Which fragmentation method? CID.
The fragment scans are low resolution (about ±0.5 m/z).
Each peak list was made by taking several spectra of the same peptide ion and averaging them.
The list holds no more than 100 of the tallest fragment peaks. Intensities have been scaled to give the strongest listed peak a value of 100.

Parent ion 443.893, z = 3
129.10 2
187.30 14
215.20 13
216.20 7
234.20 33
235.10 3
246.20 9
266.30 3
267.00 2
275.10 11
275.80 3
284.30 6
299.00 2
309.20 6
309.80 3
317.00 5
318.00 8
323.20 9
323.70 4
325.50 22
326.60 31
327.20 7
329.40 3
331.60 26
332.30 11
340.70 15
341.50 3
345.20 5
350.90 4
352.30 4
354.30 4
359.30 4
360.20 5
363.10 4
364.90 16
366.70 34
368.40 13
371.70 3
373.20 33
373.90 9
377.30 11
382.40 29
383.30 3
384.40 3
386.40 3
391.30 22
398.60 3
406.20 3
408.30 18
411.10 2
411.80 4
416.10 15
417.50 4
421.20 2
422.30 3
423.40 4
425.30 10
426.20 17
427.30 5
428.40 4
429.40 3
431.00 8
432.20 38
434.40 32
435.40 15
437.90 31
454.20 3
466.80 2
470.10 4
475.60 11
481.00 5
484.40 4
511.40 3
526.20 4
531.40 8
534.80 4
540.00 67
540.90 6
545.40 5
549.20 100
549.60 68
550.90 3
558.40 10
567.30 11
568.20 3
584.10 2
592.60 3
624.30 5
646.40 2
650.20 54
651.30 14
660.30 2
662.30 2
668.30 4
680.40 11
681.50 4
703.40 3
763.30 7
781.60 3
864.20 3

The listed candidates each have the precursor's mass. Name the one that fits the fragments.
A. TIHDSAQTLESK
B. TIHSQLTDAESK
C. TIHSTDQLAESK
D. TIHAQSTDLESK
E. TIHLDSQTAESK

B, TIHSQLTDAESK.

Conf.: 0.99
Marked peaks: 234.20 = y2; 434.40 = y4; 650.20 = y6; 558.40 = y10(2+); 215.20 = b2; 352.30 = b3; 567.30 = b5; 680.40 = b6; 340.70 = b6(2+); 781.60 = b7; 391.30 = b7(2+); 540.00 = b10-H2O(2+); 187.30 = a2; 382.40 = y7(2+) or b7-H2O(2+); 549.20 = y5 or b10(2+); 437.90 = p-H2O(3+); 568.20 = b5+i; 651.30 = y6+i; 681.50 = b6+i